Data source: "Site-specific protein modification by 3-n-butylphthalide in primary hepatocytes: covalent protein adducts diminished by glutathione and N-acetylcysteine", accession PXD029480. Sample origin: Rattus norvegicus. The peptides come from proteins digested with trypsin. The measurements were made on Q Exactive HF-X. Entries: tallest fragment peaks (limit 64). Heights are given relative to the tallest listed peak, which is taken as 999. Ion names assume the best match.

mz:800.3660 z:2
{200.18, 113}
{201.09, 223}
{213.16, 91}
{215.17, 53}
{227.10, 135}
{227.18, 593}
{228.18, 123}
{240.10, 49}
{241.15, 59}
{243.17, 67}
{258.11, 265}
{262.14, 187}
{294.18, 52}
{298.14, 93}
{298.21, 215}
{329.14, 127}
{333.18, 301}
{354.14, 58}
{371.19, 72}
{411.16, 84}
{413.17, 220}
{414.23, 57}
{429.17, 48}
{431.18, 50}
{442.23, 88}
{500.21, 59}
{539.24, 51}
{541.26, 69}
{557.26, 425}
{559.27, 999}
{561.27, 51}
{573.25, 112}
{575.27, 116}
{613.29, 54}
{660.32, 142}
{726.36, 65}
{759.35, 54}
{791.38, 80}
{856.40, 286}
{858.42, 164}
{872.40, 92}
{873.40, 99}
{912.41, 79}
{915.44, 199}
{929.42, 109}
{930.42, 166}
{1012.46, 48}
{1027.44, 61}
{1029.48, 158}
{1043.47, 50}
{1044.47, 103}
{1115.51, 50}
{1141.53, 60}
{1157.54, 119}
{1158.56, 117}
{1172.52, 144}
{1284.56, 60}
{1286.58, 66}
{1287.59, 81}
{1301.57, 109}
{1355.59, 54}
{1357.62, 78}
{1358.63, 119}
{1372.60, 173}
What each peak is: -
Best candidate: no reliable match